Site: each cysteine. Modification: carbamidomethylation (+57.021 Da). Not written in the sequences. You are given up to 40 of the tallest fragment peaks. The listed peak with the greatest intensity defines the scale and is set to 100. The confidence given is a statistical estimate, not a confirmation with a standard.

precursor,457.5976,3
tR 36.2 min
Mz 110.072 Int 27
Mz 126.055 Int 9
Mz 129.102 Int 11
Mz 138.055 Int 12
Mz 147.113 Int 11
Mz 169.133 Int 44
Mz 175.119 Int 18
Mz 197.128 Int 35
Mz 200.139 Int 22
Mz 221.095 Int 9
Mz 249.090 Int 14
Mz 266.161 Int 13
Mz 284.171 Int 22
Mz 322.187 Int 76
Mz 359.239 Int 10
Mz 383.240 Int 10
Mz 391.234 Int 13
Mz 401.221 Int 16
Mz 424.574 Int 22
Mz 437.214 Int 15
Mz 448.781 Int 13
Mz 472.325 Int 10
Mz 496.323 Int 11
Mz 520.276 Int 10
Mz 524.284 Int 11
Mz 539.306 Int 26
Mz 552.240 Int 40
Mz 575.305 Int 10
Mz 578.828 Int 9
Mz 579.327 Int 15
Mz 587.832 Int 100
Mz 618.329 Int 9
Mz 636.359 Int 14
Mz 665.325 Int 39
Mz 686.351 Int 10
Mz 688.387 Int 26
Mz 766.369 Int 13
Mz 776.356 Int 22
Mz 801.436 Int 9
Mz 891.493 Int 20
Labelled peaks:
- 147.113: y1+ +K
- 284.171: y2+ +H
- 383.240: y3+ +V
- 496.323: y4+ +L
- 539.306: y9++
- 587.832: y10++ +P
- 636.359: y11++ +P
- 424.574: y11+++
- 197.128: b2+ +VP
- 391.234: b4+ +PP
- 129.102: y1-H2O+
- 266.161: y2-H2O+
- 578.828: y10-H2O++
- 169.133: a2+
- 520.276: int PPPVE
- 110.072: imm H
Peptide matches:
1. VPPPVEQQLVHK [99%]
PTMs: none | Molecular formula: C63H103N17O17 | Error: -0.6 ppm | Explained intensity: 46% | Bonds covered: 8 of 11 | Protein match: Chondroitin sulfate N-acetylgalactosaminyltransferase 2 (CSGALNACT2, Q8N6G5) | Location: 410-421 | Protein's organism: Homo sapiens | Measured neutral mass: 1369.771 Da

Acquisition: In terms of species, the sample is from Homo sapiens. Fragmentation | HCD.